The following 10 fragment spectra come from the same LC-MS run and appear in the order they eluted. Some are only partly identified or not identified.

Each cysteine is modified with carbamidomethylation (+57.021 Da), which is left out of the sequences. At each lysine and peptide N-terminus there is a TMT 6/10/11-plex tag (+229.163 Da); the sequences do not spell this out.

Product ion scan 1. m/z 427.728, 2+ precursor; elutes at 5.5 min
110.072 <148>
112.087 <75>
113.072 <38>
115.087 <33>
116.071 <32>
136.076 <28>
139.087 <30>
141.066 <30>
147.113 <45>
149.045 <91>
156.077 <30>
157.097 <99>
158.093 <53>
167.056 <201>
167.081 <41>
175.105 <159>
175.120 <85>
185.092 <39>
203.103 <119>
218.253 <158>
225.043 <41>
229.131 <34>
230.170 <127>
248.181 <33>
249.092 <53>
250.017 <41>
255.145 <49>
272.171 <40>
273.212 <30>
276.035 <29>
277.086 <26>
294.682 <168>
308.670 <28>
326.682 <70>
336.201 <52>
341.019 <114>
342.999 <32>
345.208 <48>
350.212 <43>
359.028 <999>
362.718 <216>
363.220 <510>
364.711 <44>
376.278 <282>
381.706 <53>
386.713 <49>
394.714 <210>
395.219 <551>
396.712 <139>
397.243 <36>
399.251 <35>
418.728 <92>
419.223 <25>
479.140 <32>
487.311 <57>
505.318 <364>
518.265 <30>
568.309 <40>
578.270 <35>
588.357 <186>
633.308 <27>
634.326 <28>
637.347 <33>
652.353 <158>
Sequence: unassigned

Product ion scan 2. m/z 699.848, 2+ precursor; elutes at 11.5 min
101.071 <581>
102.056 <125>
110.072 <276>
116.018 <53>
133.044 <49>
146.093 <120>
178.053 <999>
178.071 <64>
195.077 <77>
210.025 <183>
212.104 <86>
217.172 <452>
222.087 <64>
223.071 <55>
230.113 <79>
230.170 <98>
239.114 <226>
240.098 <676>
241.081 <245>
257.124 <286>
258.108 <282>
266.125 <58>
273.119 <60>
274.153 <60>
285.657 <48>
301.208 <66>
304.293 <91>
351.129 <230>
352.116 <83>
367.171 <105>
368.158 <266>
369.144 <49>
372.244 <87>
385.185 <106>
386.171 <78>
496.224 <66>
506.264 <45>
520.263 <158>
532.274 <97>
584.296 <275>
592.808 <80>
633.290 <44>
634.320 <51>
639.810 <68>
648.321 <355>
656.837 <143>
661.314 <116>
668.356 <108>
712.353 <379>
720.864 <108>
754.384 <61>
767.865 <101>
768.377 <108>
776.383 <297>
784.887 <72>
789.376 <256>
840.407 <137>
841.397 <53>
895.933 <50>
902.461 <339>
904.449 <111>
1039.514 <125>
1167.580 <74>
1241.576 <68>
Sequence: not identified

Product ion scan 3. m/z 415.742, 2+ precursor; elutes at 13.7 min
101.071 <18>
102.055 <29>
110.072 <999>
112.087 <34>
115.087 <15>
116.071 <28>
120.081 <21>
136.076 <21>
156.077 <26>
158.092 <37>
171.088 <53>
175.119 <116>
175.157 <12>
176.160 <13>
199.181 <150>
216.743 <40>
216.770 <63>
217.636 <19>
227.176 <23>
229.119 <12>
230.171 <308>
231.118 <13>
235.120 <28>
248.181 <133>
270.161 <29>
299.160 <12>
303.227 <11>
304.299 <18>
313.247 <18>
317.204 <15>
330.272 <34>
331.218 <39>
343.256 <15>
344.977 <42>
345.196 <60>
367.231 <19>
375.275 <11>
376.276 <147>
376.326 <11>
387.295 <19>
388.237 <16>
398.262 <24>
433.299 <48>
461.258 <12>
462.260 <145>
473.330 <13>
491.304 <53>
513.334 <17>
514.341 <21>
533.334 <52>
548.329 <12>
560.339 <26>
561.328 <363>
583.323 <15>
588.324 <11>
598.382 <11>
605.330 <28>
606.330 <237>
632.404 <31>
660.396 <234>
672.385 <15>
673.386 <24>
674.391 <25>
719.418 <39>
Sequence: no confident match

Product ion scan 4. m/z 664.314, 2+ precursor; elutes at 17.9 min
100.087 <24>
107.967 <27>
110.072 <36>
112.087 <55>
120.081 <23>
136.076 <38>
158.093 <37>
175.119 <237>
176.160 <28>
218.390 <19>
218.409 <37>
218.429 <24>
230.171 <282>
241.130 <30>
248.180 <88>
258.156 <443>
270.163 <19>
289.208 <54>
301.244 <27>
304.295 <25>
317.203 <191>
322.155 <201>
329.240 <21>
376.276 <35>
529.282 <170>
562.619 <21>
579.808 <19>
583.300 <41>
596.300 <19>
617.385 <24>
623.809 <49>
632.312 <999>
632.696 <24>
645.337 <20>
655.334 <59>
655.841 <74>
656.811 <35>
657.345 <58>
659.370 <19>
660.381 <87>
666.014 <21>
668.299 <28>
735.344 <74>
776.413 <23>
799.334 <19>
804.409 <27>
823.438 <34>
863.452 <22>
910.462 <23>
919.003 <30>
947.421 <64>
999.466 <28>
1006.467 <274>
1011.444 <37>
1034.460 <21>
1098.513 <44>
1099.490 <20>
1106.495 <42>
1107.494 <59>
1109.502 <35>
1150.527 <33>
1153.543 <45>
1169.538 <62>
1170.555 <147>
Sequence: SPDQFSDM(+15.99)R - leaning
Matched peaks:
- 112.09: imm R-NH3
- 120.08: imm F
- 158.09: y1-NH3
- 175.12: y1
- 230.17: cleaved tag
- 258.16: y2-CH4SO
- 289.21: a1
- 317.20: b1
- 322.16: y2
- 529.28: b3
- 632.31: parent-CH4SO(2+)
- 657.35: b4
- 735.34: y6-CH4SO
- 776.41: a5
- 799.33: y6
- 804.41: b5
- 947.42: y8-CH4SO
- 1006.47: b7

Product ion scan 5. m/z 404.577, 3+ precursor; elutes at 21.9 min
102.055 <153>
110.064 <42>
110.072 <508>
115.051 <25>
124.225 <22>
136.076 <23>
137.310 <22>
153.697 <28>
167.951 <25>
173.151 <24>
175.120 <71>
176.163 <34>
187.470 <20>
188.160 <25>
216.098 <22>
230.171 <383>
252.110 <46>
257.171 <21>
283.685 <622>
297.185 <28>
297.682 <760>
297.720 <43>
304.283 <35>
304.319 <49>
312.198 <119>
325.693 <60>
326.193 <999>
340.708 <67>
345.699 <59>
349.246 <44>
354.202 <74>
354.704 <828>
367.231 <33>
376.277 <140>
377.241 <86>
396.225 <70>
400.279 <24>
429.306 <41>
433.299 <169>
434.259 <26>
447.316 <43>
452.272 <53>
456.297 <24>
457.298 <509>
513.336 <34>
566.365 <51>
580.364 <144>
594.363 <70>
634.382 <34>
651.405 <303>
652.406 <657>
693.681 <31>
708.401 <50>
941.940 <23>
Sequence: no peptide assigned

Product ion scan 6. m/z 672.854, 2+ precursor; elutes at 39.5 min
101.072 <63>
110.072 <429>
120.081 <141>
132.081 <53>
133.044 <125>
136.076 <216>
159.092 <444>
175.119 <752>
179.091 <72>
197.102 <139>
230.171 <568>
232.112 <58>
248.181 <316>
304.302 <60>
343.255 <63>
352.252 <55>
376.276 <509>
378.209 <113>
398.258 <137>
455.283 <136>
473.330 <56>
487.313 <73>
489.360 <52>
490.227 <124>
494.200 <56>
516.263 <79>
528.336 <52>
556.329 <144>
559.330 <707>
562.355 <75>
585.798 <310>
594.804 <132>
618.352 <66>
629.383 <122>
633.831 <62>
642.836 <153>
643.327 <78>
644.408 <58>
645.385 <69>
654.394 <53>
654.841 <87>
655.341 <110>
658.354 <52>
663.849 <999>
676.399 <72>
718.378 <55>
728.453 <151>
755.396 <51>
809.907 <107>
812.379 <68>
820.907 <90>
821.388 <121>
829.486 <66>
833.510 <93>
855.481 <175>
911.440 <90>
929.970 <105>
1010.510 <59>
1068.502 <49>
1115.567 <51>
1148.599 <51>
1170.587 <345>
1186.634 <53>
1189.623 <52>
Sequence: unassigned

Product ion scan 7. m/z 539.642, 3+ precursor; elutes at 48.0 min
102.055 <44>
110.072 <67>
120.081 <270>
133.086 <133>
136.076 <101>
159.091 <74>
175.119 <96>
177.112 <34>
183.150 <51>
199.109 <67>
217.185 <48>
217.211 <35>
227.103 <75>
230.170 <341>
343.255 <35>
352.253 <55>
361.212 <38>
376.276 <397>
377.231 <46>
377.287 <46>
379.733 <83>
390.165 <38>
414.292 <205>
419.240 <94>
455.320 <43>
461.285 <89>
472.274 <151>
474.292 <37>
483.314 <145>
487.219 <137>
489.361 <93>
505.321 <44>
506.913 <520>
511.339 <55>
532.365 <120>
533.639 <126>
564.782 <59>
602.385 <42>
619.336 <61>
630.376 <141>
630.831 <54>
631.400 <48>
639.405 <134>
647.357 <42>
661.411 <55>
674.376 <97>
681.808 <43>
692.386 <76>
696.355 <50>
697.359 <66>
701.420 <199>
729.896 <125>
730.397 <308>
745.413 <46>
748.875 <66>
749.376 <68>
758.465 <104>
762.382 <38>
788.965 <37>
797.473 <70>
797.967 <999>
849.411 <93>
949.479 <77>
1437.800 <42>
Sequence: none found
Some peaks fit a peptide that may have been co-isolated: GPVFAPPYEPLPEGVK (4+), giving y1 376.28, b3 483.31, y3 532.37, y4 661.41, b5 701.42, y5 758.47

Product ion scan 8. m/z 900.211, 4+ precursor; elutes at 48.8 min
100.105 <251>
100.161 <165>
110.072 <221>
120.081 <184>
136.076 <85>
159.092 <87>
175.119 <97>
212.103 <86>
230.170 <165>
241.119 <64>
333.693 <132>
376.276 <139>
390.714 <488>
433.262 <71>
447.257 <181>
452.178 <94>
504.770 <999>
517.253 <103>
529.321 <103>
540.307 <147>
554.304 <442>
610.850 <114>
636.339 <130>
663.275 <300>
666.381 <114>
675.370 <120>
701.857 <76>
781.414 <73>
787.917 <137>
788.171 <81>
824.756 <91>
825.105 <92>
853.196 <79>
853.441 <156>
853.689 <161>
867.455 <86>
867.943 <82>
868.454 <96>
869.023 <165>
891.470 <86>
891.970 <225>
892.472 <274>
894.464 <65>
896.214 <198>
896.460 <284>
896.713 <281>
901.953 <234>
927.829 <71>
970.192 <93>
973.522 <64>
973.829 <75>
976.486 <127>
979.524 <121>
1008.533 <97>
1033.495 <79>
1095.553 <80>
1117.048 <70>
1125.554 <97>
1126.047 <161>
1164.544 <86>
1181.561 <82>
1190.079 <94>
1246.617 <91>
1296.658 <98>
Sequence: no peptide assigned

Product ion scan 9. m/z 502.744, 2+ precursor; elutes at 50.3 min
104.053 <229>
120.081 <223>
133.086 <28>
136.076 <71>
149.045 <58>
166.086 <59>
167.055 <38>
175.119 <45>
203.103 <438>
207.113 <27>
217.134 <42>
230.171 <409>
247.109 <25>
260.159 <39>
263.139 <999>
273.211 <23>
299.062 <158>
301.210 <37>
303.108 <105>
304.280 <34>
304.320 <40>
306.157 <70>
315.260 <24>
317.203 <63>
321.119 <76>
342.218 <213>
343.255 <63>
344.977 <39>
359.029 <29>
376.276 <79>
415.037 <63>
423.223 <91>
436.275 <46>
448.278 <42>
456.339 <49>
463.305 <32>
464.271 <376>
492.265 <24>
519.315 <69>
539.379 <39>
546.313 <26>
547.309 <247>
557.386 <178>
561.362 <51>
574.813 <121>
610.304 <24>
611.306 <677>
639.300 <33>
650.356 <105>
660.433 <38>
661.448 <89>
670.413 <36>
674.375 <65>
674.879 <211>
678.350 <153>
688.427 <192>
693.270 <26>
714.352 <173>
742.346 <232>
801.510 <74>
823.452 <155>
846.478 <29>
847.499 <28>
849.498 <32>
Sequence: unidentified

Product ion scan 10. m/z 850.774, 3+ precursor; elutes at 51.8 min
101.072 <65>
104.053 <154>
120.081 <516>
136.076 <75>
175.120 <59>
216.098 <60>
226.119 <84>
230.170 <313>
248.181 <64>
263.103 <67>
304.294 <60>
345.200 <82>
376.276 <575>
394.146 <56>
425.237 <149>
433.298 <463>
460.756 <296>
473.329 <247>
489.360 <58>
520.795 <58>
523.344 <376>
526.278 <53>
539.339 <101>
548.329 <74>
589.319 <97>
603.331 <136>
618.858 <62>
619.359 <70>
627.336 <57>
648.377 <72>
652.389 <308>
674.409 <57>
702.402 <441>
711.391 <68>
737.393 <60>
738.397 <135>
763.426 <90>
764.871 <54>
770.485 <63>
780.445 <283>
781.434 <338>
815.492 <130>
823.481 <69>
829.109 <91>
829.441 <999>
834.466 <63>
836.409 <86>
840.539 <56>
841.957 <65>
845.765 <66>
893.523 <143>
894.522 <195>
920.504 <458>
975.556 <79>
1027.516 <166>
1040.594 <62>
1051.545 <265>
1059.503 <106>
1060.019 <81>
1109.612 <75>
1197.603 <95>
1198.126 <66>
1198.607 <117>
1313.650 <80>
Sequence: none found

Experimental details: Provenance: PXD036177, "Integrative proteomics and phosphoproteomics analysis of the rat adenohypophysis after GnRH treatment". The origin of the sample is Rattus norvegicus. Recorded for this sample: material: adenohypophysis; multiplexed conditions: negative control and GnRH (gonadorelin) treated. Digestion protease: trypsin. The instrument in this experiment was Q Exactive HF; ions were fragmented by HCD.